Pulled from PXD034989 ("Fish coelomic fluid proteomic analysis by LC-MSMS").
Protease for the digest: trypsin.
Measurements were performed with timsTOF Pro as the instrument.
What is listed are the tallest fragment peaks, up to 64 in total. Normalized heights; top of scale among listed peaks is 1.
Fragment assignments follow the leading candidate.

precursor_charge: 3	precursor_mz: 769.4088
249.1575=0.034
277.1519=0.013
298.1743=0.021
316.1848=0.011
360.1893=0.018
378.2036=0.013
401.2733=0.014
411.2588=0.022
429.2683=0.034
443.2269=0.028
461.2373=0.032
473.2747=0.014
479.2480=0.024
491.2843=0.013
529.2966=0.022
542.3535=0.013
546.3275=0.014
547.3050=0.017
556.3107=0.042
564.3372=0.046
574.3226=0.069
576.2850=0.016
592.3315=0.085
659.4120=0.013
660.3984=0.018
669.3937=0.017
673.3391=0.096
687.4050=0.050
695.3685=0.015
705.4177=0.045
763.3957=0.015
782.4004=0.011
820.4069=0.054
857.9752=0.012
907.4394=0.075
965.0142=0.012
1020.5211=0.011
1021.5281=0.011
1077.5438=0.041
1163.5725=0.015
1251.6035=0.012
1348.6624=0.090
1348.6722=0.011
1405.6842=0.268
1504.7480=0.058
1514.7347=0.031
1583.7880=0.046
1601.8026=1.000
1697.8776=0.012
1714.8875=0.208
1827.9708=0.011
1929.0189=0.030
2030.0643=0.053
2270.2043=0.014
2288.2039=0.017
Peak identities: 249.16 = a2, 277.15 = b2, 298.17 = internal LTT-H2O, 316.18 = internal LTT, 360.19 = b3-H2O, 378.20 = b3, 429.27 = internal LTTL, 461.24 = b4-H2O, 479.25 = b4, 564.34 = a5, 574.32 = b5-H2O, 576.29 = y4, 592.33 = b5, 673.34 = y5, 687.41 = b6-H2O, 705.42 = b6, 820.41 = y6, 907.44 = y7, 965.01 = y18++, 1020.52 = y8, 1021.53 = y8 M+1, 1077.54 = y9, 1251.60 = y11, 1348.66 = y12, 1405.68 = y13, 1504.75 = y14, 1583.79 = y15-H2O, 1601.80 = y15, 1714.89 = y16, 1827.97 = y17, 1929.02 = y18, 2030.06 = y19
First choice: YLTTLIPVGPSSGLSFPTHYR (confident)
PTMs: none | Bonds covered: 15 of 20 | Measured neutral mass: 2305.205 Da | Stretches of unproven order: Y1-L2, T18-R21